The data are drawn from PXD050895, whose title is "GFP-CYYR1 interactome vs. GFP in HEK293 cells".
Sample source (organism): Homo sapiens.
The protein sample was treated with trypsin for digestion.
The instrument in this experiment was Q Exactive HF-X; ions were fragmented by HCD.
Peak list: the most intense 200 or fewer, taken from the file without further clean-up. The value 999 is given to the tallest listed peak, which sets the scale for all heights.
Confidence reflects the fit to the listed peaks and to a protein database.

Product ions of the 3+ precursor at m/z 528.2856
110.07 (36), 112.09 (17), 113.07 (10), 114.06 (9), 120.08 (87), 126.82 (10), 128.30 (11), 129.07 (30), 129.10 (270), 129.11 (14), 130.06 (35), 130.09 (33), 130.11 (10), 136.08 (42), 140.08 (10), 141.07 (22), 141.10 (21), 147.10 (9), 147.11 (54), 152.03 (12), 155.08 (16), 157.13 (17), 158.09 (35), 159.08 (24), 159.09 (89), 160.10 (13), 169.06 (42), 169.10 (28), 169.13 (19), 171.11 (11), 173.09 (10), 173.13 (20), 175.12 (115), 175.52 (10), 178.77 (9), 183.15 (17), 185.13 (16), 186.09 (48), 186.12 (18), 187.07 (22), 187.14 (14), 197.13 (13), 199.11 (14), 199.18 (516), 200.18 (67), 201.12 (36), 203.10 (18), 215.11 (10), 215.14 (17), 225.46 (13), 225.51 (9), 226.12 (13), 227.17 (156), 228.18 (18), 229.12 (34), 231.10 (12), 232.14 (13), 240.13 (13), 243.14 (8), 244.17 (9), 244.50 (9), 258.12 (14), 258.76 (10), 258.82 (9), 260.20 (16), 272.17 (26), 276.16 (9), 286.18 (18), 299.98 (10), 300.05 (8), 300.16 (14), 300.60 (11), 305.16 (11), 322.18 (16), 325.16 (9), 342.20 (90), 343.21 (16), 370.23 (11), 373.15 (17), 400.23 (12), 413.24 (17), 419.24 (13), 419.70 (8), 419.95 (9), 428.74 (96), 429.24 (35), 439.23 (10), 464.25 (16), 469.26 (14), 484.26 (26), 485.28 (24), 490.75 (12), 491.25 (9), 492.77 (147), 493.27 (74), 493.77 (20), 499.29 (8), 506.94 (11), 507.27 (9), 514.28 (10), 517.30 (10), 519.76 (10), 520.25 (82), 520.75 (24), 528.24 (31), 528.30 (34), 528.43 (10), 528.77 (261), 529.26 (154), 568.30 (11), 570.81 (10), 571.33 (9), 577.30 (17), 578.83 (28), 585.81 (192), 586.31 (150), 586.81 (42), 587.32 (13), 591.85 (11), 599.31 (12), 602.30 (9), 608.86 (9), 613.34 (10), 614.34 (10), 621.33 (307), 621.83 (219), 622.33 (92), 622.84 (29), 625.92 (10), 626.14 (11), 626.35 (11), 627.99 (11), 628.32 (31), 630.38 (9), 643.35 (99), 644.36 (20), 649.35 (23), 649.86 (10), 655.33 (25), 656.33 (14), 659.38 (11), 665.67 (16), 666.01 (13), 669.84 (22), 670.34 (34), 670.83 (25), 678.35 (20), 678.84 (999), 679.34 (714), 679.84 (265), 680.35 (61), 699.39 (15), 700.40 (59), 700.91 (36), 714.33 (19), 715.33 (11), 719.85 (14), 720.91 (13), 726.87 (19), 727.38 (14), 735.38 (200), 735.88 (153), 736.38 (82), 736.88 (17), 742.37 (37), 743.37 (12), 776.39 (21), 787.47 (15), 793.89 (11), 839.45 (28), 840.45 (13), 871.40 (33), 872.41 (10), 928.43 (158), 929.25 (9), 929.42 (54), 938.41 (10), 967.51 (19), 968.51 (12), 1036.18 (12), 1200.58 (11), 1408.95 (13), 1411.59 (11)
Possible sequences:
1. LLDAWQGRPGASVGR - high, 99%
Species: Homo sapiens | Measured neutral mass: 1581.835 Da | Stretches of unproven order: P9-V13
Ions assigned: 112.09 immonium R-NH3; 129.07 int. GA; 129.11 immonium R; 141.07 int. AS-H2O; 155.08 int. PG; 158.09 y_1-NH3; 159.08 int. AS; 159.09 immonium W; 160.10 immonium W iso1; 175.12 y_1; 186.09 int. QG; 187.07 int. DA; 199.18 a_2; 200.18 a_2 iso1; 201.12 int. LD-CO; 215.11 y_2-NH3; 226.12 int. PGA; 227.17 b_2; 228.18 b_2 iso1; 229.12 int. LD; 232.14 y_2; 300.16 int. LDA; 322.18 y_7^2+; 342.20 b_3; 343.21 b_3 iso1; 373.15 int. DAW; 400.23 y_8^2+; 413.24 b_4; 428.74 y_9^2+; 429.24 y_9^2+ iso1; 484.26 y_10-NH3^2+; 492.77 y_10^2+; 493.27 y_10^2+ iso1; 493.77 y_10^2+ iso2; 577.30 y_11-NH3^2+; 585.81 y_11^2+; 586.31 y_11^2+ iso1; 586.81 y_11^2+ iso2; 621.33 y_12^2+; 621.83 y_12^2+ iso1; 622.33 y_12^2+ iso2; 622.84 y_12^2+ iso3; 643.35 y_7; 644.36 y_7 iso1; 669.84 y_13-H2O^2+; 670.34 y_13-H2O^2+ iso1; 678.84 y_13^2+; 679.34 y_13^2+ iso1; 679.84 y_13^2+ iso2; 680.35 y_13^2+ iso3; 726.87 y_14-NH3^2+; 727.38 y_14-NH3^2+ iso1; 735.38 y_14^2+; 735.88 y_14^2+ iso1; 736.38 y_14^2+ iso2; 736.88 y_14^2+ iso3; 839.45 y_9-NH3; 840.45 y_9-NH3 iso1; 967.51 y_10-NH3; 968.51 y_10-NH3 iso1